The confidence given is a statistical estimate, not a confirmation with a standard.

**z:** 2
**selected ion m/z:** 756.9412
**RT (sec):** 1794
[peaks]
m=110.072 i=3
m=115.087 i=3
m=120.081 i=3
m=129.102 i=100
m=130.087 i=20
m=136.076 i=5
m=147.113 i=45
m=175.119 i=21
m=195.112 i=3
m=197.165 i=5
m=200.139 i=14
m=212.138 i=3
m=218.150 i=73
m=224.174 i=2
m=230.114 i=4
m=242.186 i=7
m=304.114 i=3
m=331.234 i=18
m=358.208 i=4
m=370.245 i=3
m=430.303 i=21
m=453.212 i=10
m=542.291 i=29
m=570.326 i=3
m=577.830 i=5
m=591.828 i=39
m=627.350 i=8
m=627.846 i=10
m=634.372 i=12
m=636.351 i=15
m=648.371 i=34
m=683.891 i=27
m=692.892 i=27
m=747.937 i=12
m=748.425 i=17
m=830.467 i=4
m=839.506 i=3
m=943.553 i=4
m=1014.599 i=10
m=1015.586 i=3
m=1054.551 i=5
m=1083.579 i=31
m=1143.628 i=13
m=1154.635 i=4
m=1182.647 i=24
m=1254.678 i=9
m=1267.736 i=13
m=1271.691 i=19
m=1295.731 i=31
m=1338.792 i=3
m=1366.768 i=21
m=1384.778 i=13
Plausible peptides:
- KIQEAIREDVIAK | confident
Calculated mass: 1511.8671 Da
Precursor mass error: +0.5 ppm
Bond coverage: 11 of 12
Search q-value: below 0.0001
Source protein: S-adenosylmethionine synthase (metK, Q1CY83)
Location: 196-208
Taxon: Myxococcus xanthus
Measured neutral mass: 1511.868 Da
Ions assigned: 147.113 y1, 218.150 y2, 331.234 y3, 430.303 y4, 830.467 y7, 943.553 y8, 1014.599 y9, 1143.628 y10, 1271.691 y11, 636.351 y11^2, 1384.778 y12, 692.892 y12^2, 242.186 b2, 370.245 b3, 570.326 b5, 839.506 b7, 1083.579 b9, 542.291 b9^2, 1182.647 b10, 591.828 b10^2, 1295.731 b11, 648.371 b11^2, 1366.768 b12, 683.891 b12^2, 129.102 y1-H2O, 130.087 y1-NH3, 200.139 y2-H2O, 1254.678 y11-NH3, 627.350 y11-H2O^2, 224.174 b2-H2O, 1267.736 a11, 747.937 p-H2O^2, 748.425 p-NH3^2, 627.846 y11-H2O^2 isotope

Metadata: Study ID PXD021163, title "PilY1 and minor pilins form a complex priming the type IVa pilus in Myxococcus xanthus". Organism of origin: Myxococcus xanthus DK 1622. Experimental condition: strain: DK1622 derivative. The proteins were cleaved with trypsin. The measurements were made on Q Exactive.